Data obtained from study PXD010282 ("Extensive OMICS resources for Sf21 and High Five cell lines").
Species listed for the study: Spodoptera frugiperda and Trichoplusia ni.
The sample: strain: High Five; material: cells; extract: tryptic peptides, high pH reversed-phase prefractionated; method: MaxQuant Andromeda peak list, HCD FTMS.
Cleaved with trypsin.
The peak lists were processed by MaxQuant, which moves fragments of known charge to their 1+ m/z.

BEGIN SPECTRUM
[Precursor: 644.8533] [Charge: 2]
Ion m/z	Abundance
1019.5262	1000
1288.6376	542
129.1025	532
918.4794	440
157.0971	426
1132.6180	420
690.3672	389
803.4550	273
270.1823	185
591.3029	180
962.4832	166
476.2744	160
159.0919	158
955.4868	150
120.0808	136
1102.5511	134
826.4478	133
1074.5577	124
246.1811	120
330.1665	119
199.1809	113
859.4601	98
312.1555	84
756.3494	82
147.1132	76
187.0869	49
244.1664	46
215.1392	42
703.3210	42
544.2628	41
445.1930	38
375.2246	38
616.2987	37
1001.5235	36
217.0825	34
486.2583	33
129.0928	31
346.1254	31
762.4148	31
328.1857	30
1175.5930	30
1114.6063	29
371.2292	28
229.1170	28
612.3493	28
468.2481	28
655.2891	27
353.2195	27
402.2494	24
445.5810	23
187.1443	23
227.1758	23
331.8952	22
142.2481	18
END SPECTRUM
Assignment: (carb)-IITDIVDTEVK
Probability: 0.80
Peak annotations:
- a1, 129.1025
- y1, 147.1132
- b1, 157.0971
- IT-CO internal, 187.1443
- IT internal, 215.1392
- TD internal, 217.0825
- DI internal, 229.1170
- y2, 246.1811
- b2, 270.1823
- ITD-H2O internal, 312.1555
- DIV internal, 328.1857
- ITD internal, 330.1665
- DTE internal, 346.1254
- b3-H2O, 353.2195
- b3, 371.2292
- y3, 375.2246
- VDTE internal, 445.1930
- b4-H2O, 468.2481
- y4, 476.2744
- b4, 486.2583
- y5, 591.3029
- y6, 690.3672
- y7, 803.4550
- y8, 918.4794
- y9-H2O, 1001.5235
- y9, 1019.5262
- y10-H2O, 1114.6063
- y10, 1132.6180